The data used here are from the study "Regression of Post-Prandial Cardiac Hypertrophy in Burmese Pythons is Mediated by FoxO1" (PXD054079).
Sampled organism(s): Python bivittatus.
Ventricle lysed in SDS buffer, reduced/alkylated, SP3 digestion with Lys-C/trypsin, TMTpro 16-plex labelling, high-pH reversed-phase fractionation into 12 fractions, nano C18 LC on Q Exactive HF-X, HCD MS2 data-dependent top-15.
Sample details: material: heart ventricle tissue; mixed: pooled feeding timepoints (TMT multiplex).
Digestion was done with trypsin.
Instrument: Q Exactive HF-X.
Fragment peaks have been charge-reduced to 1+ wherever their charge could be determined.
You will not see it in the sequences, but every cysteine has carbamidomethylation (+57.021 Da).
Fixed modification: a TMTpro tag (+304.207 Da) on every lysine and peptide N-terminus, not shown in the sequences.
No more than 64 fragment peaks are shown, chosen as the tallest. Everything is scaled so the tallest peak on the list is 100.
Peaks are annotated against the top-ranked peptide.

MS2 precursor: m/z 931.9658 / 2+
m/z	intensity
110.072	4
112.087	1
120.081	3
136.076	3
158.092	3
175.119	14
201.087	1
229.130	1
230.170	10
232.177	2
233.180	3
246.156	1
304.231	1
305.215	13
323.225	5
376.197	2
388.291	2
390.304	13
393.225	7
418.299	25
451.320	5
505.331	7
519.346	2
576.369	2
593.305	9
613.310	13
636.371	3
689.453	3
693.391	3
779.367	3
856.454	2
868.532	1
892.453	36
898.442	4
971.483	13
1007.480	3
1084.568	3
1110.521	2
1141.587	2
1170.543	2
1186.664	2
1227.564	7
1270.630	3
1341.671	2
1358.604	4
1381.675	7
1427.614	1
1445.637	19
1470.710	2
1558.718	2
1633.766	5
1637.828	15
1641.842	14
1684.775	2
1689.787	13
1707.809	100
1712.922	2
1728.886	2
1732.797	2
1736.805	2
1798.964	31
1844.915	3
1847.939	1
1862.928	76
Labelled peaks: 175.12 = y1 +R | 246.16 = y2 +A | 393.23 = y3 +F | 593.31 = y5 +AE | 779.37 = y7 +GE | 892.45 = y8 +L | 1007.48 = y9 +D | 1170.54 = y10 +Y | 1227.56 = y11 +G | 1358.60 = y12 +M | 1445.64 = y13 +S | 418.30 = b1 +I | 505.33 = b2 +S | 636.37 = b3 +M | 693.39 = b4 +G | 856.45 = b5 +Y | 971.48 = b6 +D | 1084.57 = b7 +L | 1141.59 = b8 +G | 1270.63 = b9 +E | 1341.67 = b10 +A | 1470.71 = b11 +E | 158.09 = y1-NH3 | 229.13 = y2-NH3 | 376.20 = y3-NH3 | 1427.61 = y13-H2O | 390.30 = a1 | 1862.93 = precursor | 112.09 = Imm-R-NH3 | 120.08 = Imm-F | 136.08 = Imm-Y | 305.22 = intact tag
Ranked matches:
1. ISMGYDLGEAEFAR	99%
Modified residues: only the fixed ones; Elemental formula: C76[13C]7H128N18[15N]2O26S; Precursor mass error: -1.8 ppm; Explained intensity: 52%; Cleavages seen: 13 of 13; Protein: Alpha-actinin-2 (LOC103049266, A0A9F2WJN7); Position in protein: 711-724; Organism: Python bivittatus